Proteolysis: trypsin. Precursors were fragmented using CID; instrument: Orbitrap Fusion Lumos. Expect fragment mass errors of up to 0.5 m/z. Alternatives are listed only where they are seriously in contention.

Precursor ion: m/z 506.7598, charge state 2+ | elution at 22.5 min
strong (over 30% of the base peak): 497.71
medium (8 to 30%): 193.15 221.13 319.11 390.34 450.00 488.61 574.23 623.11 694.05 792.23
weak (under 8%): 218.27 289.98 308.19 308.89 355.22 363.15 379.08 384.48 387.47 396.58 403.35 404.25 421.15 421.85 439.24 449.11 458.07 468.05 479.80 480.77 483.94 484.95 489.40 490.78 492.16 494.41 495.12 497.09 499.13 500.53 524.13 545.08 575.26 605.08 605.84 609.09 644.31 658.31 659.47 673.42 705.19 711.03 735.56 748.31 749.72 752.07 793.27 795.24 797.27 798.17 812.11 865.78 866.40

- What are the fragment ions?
  319.11 y3, 390.34 y4, 574.23 y6, 705.19 y7, 792.23 y8, 221.13 b2, 308.19 b3, 439.24 b4, 623.11 b6, 694.05 b7, 795.24 b8, 866.40 b9, 289.98 b3-H2O, 421.15 b4-H2O, 492.16 b5-H2O, 605.08 b6-H2O, 193.15 a2, 497.71 precursor-H2O++, 575.26 y6 M+1, 793.27 y8 M+1

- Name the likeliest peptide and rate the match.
  GYSMAIATAK
Estimated probability: 99%

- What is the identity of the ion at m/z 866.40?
  The m/z 866.40 peak is b9, meaning the first 9 residues (GYSMAIATA), charge 1+.

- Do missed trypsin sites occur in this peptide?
  The peptide contains none.